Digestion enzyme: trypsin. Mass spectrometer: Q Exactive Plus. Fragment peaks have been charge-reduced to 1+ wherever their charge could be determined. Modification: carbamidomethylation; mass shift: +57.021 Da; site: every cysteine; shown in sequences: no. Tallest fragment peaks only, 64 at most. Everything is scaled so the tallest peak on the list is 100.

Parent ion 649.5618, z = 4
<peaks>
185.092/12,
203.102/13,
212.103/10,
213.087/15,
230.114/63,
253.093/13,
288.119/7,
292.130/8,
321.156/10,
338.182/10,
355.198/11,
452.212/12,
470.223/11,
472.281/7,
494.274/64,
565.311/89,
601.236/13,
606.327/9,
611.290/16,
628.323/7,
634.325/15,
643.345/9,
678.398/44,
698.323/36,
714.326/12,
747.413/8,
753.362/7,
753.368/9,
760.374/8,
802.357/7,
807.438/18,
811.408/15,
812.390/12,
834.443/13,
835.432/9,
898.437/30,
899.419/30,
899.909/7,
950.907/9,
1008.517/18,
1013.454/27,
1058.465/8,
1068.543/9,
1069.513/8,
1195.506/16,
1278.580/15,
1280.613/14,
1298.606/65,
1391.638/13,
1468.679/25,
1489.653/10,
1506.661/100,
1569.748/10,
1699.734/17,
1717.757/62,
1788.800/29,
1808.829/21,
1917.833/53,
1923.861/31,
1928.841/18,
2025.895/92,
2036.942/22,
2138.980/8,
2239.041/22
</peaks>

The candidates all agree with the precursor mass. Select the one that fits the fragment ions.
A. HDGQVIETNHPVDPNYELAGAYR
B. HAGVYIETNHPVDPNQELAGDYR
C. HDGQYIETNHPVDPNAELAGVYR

C. Matched b and y ions by option: 3 for A, 2 for B and 17 for C.

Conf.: 99%
What each peak is:
338.182 → y2
494.274 → y4
565.311 → y5
678.398 → y6
807.438 → y7
253.093 → b2
601.236 → b5
714.326 → b6
1058.465 → b9
1195.506 → b10
1391.638 → b12
1506.661 → b13
802.357 → b14 2+
1717.757 → b15
1788.800 → b16
1917.833 → b17
753.362 → b21 3+
321.156 → y2-NH3
1489.653 → b13-NH3
1699.734 → b15-H2O
950.907 → b17-NH3 2+
185.092 → int DP-CO
212.103 → int PN
213.087 → int DP
292.130 → int QY